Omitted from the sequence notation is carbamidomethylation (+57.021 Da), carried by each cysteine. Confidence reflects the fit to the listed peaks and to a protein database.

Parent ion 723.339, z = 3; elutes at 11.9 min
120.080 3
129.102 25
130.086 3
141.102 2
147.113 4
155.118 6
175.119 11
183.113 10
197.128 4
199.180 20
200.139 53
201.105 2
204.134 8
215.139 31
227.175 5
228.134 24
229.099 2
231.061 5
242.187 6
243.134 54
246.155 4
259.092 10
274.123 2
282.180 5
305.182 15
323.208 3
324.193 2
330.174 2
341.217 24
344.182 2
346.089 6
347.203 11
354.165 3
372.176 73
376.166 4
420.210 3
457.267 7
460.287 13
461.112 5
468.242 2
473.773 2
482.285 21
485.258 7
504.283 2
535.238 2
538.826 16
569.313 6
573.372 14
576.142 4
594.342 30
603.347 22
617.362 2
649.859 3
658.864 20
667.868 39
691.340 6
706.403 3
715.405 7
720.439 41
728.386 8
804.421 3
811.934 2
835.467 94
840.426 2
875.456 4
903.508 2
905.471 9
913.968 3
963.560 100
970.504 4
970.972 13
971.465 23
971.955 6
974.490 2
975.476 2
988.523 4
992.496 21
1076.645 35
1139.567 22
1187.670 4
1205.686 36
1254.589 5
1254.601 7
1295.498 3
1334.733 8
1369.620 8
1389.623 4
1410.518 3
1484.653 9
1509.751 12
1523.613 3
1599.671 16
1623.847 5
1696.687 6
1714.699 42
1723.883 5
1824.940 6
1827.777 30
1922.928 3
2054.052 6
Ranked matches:
  NLLIDDDDDFSTIRDDTGK (0.99)
Mods: none
Formula: C90H142N24O38
Calculated monoisotopic mass: 2166.9917 Da
Explained intensity: 28%
Measured neutral mass: 2166.995 Da
Peak labels:
* 147.113 = y1 +K
* 204.134 = y2 +G
* 305.182 = y3 +T
* 420.210 = y4 +D
* 535.238 = y5 +D
* 691.340 = y6 +R
* 804.421 = y7 +I
* 905.471 = y8 +T
* 992.496 = y9 +S
* 1139.567 = y10 +F
* 1254.601 = y11 +D
* 1369.620 = y12 +D
* 1484.653 = y13 +D
* 1599.671 = y14 +D
* 1714.699 = y15 +D
* 1827.777 = y16 +I
* 228.134 = b2 +NL
* 341.217 = b3 +L
* 129.102 = y1-H2O
* 130.086 = y1-NH3
* 974.490 = y9-H2O
* 975.476 = y9-NH3
* 1696.687 = y15-H2O
* 323.208 = b3-H2O
* 324.193 = b3-NH3
* 200.139 = a2
* 346.089 = int DDD
* 461.112 = int DDDD
* 120.080 = imm(F)

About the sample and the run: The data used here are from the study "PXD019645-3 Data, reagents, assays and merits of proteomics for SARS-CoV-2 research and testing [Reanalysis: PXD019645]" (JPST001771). Experimental condition: material: cells. The peptides come from proteins digested with trypsin. The instrument was Orbitrap Fusion Lumos.